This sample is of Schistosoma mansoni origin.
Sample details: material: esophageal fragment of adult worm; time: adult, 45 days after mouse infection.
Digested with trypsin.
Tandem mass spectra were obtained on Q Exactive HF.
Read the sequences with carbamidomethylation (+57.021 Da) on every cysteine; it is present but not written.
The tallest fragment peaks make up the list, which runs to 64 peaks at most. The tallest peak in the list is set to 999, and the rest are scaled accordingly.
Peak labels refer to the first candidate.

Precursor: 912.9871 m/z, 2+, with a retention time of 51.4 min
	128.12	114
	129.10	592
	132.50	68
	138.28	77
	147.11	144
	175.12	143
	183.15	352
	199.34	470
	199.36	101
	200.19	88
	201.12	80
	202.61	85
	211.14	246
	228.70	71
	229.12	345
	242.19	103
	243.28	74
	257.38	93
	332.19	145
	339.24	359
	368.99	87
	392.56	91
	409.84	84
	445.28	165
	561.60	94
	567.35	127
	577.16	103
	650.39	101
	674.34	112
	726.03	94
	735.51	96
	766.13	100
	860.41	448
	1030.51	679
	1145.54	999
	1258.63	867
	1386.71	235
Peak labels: 147.11 y1; 332.19 y3; 445.28 y4; 674.34 y6; 860.41 y8; 1030.51 y10; 1145.54 y11; 1258.63 y12; 1386.71 y13; 229.12 b2; 567.35 b5; 129.10 y1-H2O; 201.12 a2; 183.15 int PL-CO; 211.14 int PL; 242.19 int LK; 339.24 int PLK
First choice: VEPLKLDGLGENDLNAK
Estimated probability: 99%
Modifications: none; Elemental formula: C79H133N21O28; Calculated monoisotopic mass: 1823.9629 Da; Bonds covered: 10 of 16; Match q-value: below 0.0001; Neutral mass: 1823.960 Da